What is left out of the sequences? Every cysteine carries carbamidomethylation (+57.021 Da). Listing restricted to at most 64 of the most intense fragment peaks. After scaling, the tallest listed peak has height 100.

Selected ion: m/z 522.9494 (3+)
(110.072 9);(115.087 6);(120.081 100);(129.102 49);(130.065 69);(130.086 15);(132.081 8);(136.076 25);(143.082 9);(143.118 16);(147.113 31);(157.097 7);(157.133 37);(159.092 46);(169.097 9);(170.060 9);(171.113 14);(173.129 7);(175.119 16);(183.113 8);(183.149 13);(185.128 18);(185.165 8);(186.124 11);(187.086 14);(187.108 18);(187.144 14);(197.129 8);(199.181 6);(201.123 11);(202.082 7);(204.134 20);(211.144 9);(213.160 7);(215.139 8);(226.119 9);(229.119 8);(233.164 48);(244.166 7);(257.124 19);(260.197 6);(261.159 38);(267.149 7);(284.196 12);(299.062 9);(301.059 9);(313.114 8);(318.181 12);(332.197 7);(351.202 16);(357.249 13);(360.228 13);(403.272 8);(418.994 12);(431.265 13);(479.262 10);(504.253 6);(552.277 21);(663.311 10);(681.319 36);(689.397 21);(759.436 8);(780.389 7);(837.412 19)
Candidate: FIVALWGVESNFGK
Probability correct: 99%
Mods: none | Molecular formula: C76H111N17O19 | Mass error: +1.4 ppm | Bonds covered: 10 of 13 | From protein: Exported protein (VSAL_I1069, B6EIW0) | Position in protein: 115-128 | Organism: Aliivibrio salmonicida | Precursor neutral mass: 1565.826 Da | Order not shown by the fragments: F1-I2, L5-W6, S10-N11
Matched peaks: 120.081 F immonium, 129.102 y1-H2O, 130.086 y1-NH3, 143.118 internal-VA-CO, 147.113 y1, 157.097 internal-GV, 157.133 internal-AL-CO, 159.092 W immonium, 171.113 internal-VA, 185.128 internal-AL, 185.165 internal-IV-CO, 186.124 y2-H2O, 187.108 y2-NH3, 201.123 internal-VE-CO, 202.082 internal-SN, 204.134 y2, 213.160 internal-IV, 229.119 internal-VE, 233.164 a2, 261.159 b2, 284.196 internal-IVA, 351.202 y3, 360.228 b3, 403.272 a4, 431.265 b4, 552.277 y5, 663.311 y6-H2O, 681.319 y6, 780.389 y7, 837.412 y8

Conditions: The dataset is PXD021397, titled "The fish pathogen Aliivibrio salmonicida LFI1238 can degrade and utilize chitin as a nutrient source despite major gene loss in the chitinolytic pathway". Sample source (organism): Aliivibrio salmonicida LFI1238. Sample details: strain: LFI1238; medium: minimal medium with 1% beta-chitin as sole carbon source; time: mid-exponential phase. The proteins were cleaved with trypsin. Run on Q Exactive, fragmented with HCD.